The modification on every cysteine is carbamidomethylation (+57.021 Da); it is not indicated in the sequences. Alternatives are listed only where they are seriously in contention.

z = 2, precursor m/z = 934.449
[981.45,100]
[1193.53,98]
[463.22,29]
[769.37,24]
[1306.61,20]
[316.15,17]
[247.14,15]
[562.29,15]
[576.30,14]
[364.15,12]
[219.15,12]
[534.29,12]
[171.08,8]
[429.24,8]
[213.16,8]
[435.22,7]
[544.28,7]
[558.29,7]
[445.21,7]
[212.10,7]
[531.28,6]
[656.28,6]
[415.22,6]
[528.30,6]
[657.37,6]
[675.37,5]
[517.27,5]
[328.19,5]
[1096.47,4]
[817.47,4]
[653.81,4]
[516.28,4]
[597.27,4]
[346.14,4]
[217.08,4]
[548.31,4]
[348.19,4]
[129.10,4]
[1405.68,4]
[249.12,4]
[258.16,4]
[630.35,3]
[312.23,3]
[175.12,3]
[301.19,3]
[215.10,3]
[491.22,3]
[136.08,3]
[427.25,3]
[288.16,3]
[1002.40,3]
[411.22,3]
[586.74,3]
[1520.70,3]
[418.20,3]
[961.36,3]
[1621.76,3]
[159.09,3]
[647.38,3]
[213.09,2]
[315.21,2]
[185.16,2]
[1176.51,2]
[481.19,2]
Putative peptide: VFTDVLPDPDLGTCYR (99%)
Modifications: only the fixed ones | Calculated mass: 1866.8822 Da | Matched intensity: 79% | Backbone bonds with an ion: 10 of 15
Fragment matches: {"y8+": 981.45, "y10+": 1193.53, "b4+": 463.22, "y6+": 769.37, "y11+": 1306.61, "internal TDV": 316.15, "b2+": 247.14, "b5+": 562.29, "internal FTD": 364.15, "a2+": 219.15, "a5+": 534.29, "internal TDVL": 429.24, "internal VL": 213.16, "a4+": 435.22, "b5-H2O+": 544.28, "b4-H2O+": 445.21, "y5+": 656.28, "b6+": 675.37, "internal DVL": 328.19, "y9+": 1096.47, "y11++": 653.81, "y10++": 597.27, "internal FTD-H2O": 346.14, "internal TD": 217.08, "b3+": 348.19, "y12+": 1405.68, "internal FT": 249.12, "y1+": 175.12, "internal DV": 215.10, "y8++": 491.22, "imm. Y": 136.08, "y13+": 1520.70, "y14+": 1621.76, "a6+": 647.38, "internal PD": 213.09, "internal VL-CO": 185.16, "y3-NH3+": 481.19}

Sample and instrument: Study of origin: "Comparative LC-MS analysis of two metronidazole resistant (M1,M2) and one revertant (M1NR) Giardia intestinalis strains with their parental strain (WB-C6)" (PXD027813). Species of origin: Giardia lamblia ATCC 50803. Sample conditions: material: trophozoite cells; medium: TYI-S-33; strain: WB-C6; genotype: parental, metronidazole sensitive. Peptides were produced with trypsin as the protease. Instrument: Q Exactive Plus, HCD.